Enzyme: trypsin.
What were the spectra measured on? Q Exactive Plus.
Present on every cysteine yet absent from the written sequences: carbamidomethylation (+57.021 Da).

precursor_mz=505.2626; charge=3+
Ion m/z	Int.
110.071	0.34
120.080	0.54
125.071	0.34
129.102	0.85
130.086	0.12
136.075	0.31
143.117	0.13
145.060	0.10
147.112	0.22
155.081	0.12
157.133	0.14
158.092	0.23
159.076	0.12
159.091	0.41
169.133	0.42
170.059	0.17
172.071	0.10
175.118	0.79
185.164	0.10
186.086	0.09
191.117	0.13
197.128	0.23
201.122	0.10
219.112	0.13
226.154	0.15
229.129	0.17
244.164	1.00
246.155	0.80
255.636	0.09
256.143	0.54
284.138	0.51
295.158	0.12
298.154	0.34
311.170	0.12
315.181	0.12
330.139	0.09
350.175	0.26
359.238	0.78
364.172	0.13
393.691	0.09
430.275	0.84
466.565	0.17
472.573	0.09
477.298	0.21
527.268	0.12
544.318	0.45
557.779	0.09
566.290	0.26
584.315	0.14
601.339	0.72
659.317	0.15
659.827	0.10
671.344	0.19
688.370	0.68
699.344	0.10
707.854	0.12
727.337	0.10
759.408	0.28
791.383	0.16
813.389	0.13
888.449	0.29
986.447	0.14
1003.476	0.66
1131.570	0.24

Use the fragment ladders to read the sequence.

A neutral mass of 1512.766 Da follows from the precursor at m/z 505.2626 with charge 3+.

y series, C-terminal end first, starting from the mass of water plus a proton (19.018):
y1 175.118: +156.100 = R
y2 246.155: +71.037 = A
y3 359.238: +113.083 = L/I
y4 430.275: +71.037 = A
y5 544.318: +114.043 = N
y6 601.339: +57.021 = G
y7 688.370: +87.031 = S
y8 759.408: +71.038 = A
y9 888.449: +129.041 = E
y10 1003.476: +115.027 = D
y11 1131.570: +128.094 = K
MH+ minus the last y ion: 382.20 = residues left unassigned

Putting the steps together: {382.20}KDEASGNALAR. This is not a full sequence. Read L as L or I.

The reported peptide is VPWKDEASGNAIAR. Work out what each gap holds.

382.20 = VPW (calculated 382.200)
Total: 1512.768 Da calculated, 1512.766 Da from the precursor.

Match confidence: near certain
Matched peaks: internal-SG = 145.060 | y1-NH3 = 158.092 | internal-AS = 159.076 | immonium W = 159.091 | a2 = 169.133 | internal-GN = 172.071 | y1 = 175.118 | internal-NA = 186.086 | b2 = 197.128 | y2-NH3 = 229.129 | y2 = 246.155 | internal-PW-CO = 256.143 | internal-PW = 284.138 | internal-WK = 315.181 | internal-ASGN = 330.139 | y3 = 359.238 | y4 = 430.275 | y5 = 544.318 | y11-NH3 2+ = 557.779 | y11 2+ = 566.290 | y6-NH3 = 584.315 | y6 = 601.339 | y7-NH3 = 671.344 | y7 = 688.370 | y13-NH3 2+ = 699.344 | y13 2+ = 707.854 | internal-PWKDEA = 727.337 | y8 = 759.408 | y9 = 888.449 | y10-NH3 = 986.447 | y10 = 1003.476 | y11 = 1131.570